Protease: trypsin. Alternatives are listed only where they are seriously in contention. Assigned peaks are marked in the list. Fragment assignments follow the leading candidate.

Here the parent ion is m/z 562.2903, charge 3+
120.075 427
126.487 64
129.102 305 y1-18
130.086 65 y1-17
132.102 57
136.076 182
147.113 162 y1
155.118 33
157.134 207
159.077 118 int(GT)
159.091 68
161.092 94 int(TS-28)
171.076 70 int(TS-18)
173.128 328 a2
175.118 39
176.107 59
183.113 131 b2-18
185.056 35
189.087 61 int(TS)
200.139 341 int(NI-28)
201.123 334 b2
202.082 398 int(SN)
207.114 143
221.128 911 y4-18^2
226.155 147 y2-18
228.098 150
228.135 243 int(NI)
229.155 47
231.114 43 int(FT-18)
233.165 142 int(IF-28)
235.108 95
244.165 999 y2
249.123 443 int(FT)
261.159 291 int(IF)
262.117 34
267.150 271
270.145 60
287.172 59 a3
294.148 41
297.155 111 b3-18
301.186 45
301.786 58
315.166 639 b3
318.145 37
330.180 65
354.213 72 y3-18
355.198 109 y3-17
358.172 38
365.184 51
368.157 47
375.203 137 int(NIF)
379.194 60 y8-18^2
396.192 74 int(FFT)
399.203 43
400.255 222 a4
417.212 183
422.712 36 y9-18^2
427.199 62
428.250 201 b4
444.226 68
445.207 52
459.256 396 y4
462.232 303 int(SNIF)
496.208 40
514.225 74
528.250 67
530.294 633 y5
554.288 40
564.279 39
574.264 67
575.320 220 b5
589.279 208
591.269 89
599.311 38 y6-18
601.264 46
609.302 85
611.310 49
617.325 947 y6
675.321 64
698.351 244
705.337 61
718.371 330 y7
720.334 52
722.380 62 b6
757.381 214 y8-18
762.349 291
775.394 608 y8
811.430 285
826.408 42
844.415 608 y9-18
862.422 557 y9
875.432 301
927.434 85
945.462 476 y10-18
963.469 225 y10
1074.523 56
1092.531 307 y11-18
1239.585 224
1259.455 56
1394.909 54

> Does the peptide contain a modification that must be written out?
Nope.

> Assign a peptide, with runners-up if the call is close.
ISNIFFTSGTSASQPK
Match probability: 99%

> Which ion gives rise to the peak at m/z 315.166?
m/z 315.166 is due to b3, that is, the first 3 residues (ISN), charge 1+.

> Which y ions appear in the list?
y1, y2, y4, y5, y6, y7, y8, y9 and y10.